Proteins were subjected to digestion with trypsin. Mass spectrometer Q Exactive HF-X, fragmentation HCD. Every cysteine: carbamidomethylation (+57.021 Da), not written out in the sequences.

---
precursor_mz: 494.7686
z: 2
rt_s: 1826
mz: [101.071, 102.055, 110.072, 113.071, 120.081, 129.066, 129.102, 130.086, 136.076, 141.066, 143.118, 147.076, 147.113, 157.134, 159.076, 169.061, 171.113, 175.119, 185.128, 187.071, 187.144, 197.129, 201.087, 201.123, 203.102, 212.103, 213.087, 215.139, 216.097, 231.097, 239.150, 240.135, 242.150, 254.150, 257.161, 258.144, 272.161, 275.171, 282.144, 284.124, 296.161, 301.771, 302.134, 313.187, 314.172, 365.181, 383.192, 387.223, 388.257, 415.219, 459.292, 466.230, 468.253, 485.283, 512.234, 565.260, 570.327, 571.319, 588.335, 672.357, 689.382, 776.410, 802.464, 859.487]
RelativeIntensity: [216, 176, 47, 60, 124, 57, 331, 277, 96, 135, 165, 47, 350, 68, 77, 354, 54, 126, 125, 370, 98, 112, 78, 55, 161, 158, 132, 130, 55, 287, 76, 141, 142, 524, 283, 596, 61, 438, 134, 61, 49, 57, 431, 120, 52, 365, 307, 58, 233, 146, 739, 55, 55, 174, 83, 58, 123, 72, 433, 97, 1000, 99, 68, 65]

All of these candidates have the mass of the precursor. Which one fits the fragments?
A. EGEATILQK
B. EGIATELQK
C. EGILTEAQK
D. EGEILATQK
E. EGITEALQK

Result: E, EGITEALQK.

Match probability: 0.99
Labelled peaks:
  101.071 imm. Q
  102.055 a_1
  129.102 y_1-H2O
  130.086 y_1-NH3
  143.118 internal-GI-CO
  147.113 y_1
  157.134 internal-AL-CO
  159.076 a_2
  169.061 b_2-H2O
  171.113 internal-GI
  185.128 internal-AL
  187.071 b_2
  187.144 internal-IT-CO
  197.129 internal-IT-H2O
  201.087 internal-EA
  203.102 internal-TE-CO
  213.087 internal-TE-H2O
  215.139 internal-IT
  231.097 internal-TE
  242.150 internal-LQ
  257.161 y_2-H2O
  258.144 y_2-NH3
  272.161 a_3
  275.171 y_2
  282.144 b_3-H2O
  284.124 internal-TEA-H2O
  296.161 internal-EAL-H2O
  302.134 internal-TEA
  313.187 internal-ALQ
  314.172 internal-EAL
  383.192 b_4-H2O
  388.257 y_3
  415.219 internal-ITEA
  459.292 y_4
  512.234 b_5-H2O
  570.327 y_5-H2O
  588.335 y_5
  672.357 y_6-NH3
  689.382 y_6
  802.464 y_7
  859.487 y_8